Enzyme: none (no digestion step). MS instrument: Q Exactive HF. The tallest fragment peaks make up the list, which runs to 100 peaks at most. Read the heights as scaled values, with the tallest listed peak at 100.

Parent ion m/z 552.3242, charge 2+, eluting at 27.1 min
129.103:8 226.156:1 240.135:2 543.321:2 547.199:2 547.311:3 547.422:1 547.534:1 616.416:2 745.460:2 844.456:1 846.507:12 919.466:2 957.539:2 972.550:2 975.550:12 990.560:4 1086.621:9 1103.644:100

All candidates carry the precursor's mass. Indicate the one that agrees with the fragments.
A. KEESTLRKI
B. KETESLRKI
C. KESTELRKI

B, peptide KETESLRKI. Matches among the b and y ions: 4 for A, 6 for B and 4 for C.

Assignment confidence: secure, 99%
Labelled peaks:
ion	m/z
y5	616.416
y6	745.460
y7	846.507
y8	975.550
b7	844.456
b8	972.550
y8-18	957.539
b2-18	240.135
prec-18^2+	543.321
prec	1103.644